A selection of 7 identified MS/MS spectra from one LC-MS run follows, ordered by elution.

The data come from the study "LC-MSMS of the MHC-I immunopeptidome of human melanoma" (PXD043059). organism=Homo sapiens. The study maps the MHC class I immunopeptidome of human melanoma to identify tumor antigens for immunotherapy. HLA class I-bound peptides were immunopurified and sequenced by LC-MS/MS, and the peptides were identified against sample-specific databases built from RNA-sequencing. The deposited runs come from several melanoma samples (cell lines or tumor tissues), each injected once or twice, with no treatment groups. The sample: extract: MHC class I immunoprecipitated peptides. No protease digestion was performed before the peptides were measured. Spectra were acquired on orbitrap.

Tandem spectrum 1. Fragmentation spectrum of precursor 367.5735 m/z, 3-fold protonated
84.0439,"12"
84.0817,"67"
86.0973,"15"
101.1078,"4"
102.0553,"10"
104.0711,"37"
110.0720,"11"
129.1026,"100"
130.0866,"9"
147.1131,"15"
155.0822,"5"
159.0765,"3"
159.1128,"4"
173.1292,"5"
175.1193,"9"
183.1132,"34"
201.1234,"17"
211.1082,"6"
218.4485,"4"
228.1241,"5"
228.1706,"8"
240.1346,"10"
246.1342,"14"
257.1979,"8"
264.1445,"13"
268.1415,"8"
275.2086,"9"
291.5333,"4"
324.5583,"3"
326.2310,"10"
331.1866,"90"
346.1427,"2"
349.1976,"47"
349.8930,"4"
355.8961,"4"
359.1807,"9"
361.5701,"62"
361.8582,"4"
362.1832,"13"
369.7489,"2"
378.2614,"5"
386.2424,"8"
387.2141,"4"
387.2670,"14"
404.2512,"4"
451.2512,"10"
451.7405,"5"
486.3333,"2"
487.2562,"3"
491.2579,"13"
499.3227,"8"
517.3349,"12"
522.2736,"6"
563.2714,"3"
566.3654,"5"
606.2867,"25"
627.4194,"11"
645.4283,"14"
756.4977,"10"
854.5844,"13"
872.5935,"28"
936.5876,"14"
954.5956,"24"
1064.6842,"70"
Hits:
1. EVVKKIEKK, 99%
Formula: C50H93N13O14 | Intensity explained: 51% | Order not fixed by the main ion series: none
Fragment ions: 84.0439: imm. E-H2O | 84.0817: imm. K-NH3 | 86.0973: imm. L/I | 101.1078: imm. K | 102.0553: a_1 | 129.1026: y_1-H2O | 130.0866: y_1-NH3 | 147.1131: y_1 | 201.1234: a_2 | 211.1082: b_2-H2O | 257.1979: y_2-H2O | 275.2086: y_2 | 324.5583: y_8+++ | 361.5701: precursor-H2O+++ | 378.2614: y_6-H2O++ | 386.2424: y_3-H2O | 387.2670: y_6++ | 404.2512: y_3 | 486.3333: y_8++ | 499.3227: y_4-H2O | 517.3349: y_4 | 566.3654: b_5-H2O | 627.4194: y_5-H2O | 645.4283: y_5 | 756.4977: y_6-NH3 | 854.5844: y_7-H2O | 872.5935: y_7 | 936.5876: b_8-H2O | 954.5956: b_8

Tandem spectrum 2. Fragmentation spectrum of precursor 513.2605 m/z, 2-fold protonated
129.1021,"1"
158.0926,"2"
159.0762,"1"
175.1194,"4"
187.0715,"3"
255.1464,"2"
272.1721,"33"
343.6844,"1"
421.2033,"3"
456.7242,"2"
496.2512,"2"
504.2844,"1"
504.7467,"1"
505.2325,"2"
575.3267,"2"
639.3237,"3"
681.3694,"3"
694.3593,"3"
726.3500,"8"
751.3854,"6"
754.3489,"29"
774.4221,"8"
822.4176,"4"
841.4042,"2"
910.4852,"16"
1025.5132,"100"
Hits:
1. DAAGPRGEPR, 90%
Formula: C41H68N16O15 | Intensity explained: 87% | Order not fixed by the main ion series: A3-E8
Fragment ions: 158.0926: y_1-NH3 | 159.0762: a_2 | 175.1194: y_1 | 187.0715: b_2 | 255.1464: y_2-NH3 | 272.1721: y_2 | 504.7467: precursor-NH3++ | 694.3593: y_6-NH3 | 726.3500: a_8 | 751.3854: y_7-NH3 | 754.3489: b_8 | 822.4176: y_8-NH3 | 910.4852: y_9 | 1025.5132: precursor

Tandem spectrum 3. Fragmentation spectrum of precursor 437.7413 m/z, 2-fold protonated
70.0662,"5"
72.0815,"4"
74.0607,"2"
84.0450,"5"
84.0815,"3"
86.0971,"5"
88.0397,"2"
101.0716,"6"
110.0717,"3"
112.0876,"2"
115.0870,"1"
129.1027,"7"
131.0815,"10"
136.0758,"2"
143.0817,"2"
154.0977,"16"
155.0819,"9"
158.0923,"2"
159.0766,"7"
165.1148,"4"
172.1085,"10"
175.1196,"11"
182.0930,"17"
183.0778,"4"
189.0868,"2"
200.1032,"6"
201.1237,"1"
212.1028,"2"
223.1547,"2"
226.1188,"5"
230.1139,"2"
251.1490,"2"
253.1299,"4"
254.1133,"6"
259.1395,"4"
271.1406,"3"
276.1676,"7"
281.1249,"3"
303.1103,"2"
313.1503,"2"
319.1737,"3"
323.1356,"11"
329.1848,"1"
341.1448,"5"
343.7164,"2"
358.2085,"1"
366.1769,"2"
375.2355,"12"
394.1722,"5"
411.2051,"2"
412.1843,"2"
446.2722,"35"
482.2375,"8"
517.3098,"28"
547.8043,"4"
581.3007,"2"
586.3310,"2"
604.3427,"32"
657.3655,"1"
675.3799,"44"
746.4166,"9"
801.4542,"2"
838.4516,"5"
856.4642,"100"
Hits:
1. QAASAAVTR, 99%
Formula: C35H63N13O13 | Intensity explained: 59% | Order not fixed by the main ion series: none
Fragment ions: 72.0815: imm. V | 74.0607: imm. T | 84.0450: imm. Q-NH3 | 101.0716: a_1 | 112.0876: imm. R-NH3 | 115.0870: internal-AA-CO | 131.0815: internal-AS-CO | 143.0817: internal-AA | 158.0923: y_1-NH3 | 159.0766: internal-AS | 172.1085: a_2 | 175.1196: y_1 | 182.0930: b_2-H2O | 183.0778: b_2-NH3 | 200.1032: b_2 | 201.1237: internal-VT | 212.1028: internal-AAS-H2O | 230.1139: internal-AAS | 253.1299: b_3-H2O | 254.1133: b_3-NH3 | 259.1395: y_2-NH3 | 271.1406: b_3 | 276.1676: y_2 | 329.1848: y_7-H2O++ | 341.1448: b_4-NH3 | 358.2085: y_3-NH3 | 375.2355: y_3 | 412.1843: b_5-NH3 | 446.2722: y_4 | 482.2375: b_6-H2O | 517.3098: y_5 | 581.3007: b_7-H2O | 586.3310: y_6-H2O | 604.3427: y_6 | 657.3655: y_7-H2O | 675.3799: y_7 | 746.4166: y_8

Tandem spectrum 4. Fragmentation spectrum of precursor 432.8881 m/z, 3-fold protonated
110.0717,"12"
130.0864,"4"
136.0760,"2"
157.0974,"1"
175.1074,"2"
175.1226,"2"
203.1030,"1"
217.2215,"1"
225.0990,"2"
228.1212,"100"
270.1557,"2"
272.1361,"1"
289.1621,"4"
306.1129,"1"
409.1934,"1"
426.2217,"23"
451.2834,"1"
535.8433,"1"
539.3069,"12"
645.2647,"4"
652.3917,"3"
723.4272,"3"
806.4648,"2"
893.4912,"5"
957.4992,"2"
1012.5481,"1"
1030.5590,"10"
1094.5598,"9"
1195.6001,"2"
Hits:
1. TTHSM(+15.99)ALIHNR, 99%
Formula: C53H89N19O17S | Intensity explained: 46% | Order not fixed by the main ion series: S4-M5, N10-R11
Fragment ions: 110.0717: imm. H | 175.1074: a_2 | 203.1030: b_2 | 270.1557: y_4++ | 272.1361: y_2-NH3 | 289.1621: y_2 | 306.1129: internal-SM(+15.99)A | 409.1934: y_3-NH3 | 426.2217: y_3 | 539.3069: y_4 | 645.2647: b_6 | 652.3917: y_5 | 723.4272: y_6 | 806.4648: y_7-CH4SO | 893.4912: y_8-CH4SO | 957.4992: y_8 | 1030.5590: y_9-CH4SO | 1094.5598: y_9 | 1195.6001: y_10

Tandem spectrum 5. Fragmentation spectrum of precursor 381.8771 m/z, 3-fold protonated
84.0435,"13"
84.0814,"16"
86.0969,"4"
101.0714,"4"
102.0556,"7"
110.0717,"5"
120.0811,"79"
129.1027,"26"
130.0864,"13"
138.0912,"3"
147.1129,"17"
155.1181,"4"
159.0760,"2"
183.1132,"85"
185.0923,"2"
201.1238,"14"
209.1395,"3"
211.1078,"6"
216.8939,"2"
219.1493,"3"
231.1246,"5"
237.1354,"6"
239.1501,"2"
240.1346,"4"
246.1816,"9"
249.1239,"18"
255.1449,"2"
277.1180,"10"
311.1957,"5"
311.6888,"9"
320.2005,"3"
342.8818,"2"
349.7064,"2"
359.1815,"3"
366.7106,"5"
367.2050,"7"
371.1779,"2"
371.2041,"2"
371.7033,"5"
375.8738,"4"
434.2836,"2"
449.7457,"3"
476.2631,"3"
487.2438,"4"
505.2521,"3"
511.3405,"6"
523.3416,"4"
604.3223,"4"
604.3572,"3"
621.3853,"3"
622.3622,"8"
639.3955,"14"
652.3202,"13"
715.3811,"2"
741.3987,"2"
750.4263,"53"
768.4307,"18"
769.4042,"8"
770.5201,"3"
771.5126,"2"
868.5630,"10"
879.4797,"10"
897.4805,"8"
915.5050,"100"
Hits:
1. EVFEQKHVK, 99%
Formula: C52H82N14O15 | Intensity explained: 66% | Order not fixed by the main ion series: E1-V2, K6-H7
Fragment ions: 84.0435: imm. E-H2O | 84.0814: imm. K-NH3 | 101.0714: imm. Q | 102.0556: a_1 | 110.0717: imm. H | 120.0811: imm. F | 129.1027: y_1-H2O | 130.0864: y_1-NH3 | 147.1129: y_1 | 201.1238: a_2 | 209.1395: internal-HV-CO | 211.1078: b_2-H2O | 237.1354: internal-HV | 246.1816: y_2 | 249.1239: internal-FE-CO | 277.1180: internal-FE | 311.6888: y_5-NH3++ | 320.2005: y_5++ | 375.8738: precursor-H2O+++ | 449.7457: y_7-NH3++ | 511.3405: y_4 | 622.3622: y_5-NH3 | 639.3955: y_5 | 750.4263: y_6-H2O | 768.4307: y_6 | 915.5050: y_7

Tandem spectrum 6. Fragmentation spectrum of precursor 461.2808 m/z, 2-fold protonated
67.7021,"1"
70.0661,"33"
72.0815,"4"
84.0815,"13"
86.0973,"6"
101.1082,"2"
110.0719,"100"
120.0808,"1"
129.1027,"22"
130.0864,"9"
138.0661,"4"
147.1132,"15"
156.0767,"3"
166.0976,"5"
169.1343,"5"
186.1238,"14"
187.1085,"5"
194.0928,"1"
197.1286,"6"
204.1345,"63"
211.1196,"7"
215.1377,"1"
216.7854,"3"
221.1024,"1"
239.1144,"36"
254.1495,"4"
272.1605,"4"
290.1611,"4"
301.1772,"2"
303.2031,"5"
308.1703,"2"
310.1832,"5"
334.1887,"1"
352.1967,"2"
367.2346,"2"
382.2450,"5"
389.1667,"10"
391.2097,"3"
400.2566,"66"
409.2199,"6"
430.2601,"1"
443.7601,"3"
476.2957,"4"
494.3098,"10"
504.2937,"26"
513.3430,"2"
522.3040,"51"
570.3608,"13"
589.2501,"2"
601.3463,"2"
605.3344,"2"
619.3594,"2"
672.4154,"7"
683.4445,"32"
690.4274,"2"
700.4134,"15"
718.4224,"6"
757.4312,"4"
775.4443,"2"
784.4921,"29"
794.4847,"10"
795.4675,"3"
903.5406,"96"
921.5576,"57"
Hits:
1. HTLGLPVGK, 99%
Formula: C42H72N12O11 | Intensity explained: 81% | Order not fixed by the main ion series: none
Fragment ions: 70.0661: imm. P | 72.0815: imm. V | 84.0815: imm. K-NH3 | 86.0973: imm. L/I | 101.1082: imm. K | 110.0719: imm. H | 129.1027: y_1-H2O | 130.0864: y_1-NH3 | 147.1132: y_1 | 169.1343: internal-PV-CO | 186.1238: y_2-H2O | 187.1085: y_2-NH3 | 197.1286: internal-PV | 204.1345: y_2 | 211.1196: a_2 | 215.1377: internal-TL | 221.1024: b_2-H2O | 239.1144: b_2 | 254.1495: internal-PVG | 272.1605: internal-TLG | 301.1772: b_6-H2O++ | 303.2031: y_3 | 310.1832: b_6++ | 334.1887: b_3-H2O | 352.1967: b_3 | 367.2346: internal-GLPV | 382.2450: y_4-H2O | 391.2097: b_4-H2O | 400.2566: y_4 | 409.2199: b_4 | 494.3098: a_5 | 504.2937: b_5-H2O | 513.3430: y_5 | 522.3040: b_5 | 570.3608: y_6 | 601.3463: b_6-H2O | 619.3594: b_6 | 683.4445: y_7 | 690.4274: a_7 | 700.4134: b_7-H2O | 718.4224: b_7 | 757.4312: b_8-H2O | 775.4443: b_8 | 784.4921: y_8 | 921.5576: precursor

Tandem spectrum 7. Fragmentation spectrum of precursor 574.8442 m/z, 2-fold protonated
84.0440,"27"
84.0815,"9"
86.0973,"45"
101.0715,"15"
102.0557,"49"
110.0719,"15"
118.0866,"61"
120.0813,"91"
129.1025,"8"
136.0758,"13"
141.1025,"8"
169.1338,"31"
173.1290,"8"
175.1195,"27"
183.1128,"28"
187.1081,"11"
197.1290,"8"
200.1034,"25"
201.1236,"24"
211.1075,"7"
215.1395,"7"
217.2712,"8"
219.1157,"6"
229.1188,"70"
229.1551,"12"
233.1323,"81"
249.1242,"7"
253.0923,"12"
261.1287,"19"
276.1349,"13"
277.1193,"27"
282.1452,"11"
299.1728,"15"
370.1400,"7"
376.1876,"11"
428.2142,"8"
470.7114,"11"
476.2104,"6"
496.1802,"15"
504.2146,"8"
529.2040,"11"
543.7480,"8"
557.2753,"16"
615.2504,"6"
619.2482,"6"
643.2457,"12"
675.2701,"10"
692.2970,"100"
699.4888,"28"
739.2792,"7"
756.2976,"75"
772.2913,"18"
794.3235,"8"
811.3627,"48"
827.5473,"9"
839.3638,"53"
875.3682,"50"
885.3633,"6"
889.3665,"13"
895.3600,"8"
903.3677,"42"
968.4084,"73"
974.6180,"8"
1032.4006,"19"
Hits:
1. SSFQGLILKR, 90%
Formula: C52H89N15O14 | Intensity explained: 17% | Order not fixed by the main ion series: G5-K9
Fragment ions: 84.0440: imm. Q-NH3 | 84.0815: imm. K-NH3 | 86.0973: imm. L/I | 101.0715: imm. Q | 120.0813: imm. F | 175.1195: y_1 | 699.4888: y_6 | 827.5473: y_7 | 974.6180: y_8
Looks chimeric with: M(+15.99)LNEHDFEV, charge 2, m/z 575.25; its peaks: 118.0866: y_1 | 261.1287: b_2 | 504.2146: b_4 | 756.2976: b_6 | 889.3665: y_7 | 903.3677: b_7